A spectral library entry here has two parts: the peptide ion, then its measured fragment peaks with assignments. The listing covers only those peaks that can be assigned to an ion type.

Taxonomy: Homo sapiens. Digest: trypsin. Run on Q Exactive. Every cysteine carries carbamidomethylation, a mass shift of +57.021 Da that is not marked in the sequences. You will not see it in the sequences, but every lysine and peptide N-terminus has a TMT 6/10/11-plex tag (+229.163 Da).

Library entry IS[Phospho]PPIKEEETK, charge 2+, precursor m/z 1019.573
230.170=1000 = intact tag
315.259=135 = a1
343.254=131 = b1
376.275=121 = y1
412.275=548 = b2-H3PO4
477.324=106 = y2
606.369=50 = y3
665.453=34 = internal PPIK
735.409=63 = y4
764.952=123 = y9^2
765.452=206 = y9^2 13C
864.447=38 = y5
970.581=53 = p-H3PO4^2
1221.706=54 = y6
1431.842=39 = y8
1432.852=54 = y8 13C
1528.896=87 = y9
How sure: 0.99

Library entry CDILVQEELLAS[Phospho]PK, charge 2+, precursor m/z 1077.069
230.170=887 = intact tag
362.204=48 = a1
376.275=210 = y1
390.200=114 = b1
473.328=678 = y2
505.227=1000 = b2
542.349=112 = y3-H3PO4
590.316=68 = a3
613.384=171 = y4-H3PO4
618.310=483 = b3
703.402=67 = a4
731.394=496 = b4
830.463=245 = b5
839.550=51 = y6-H3PO4
958.521=84 = b6
1087.571=61 = b7
1216.606=120 = b8
How sure: 0.99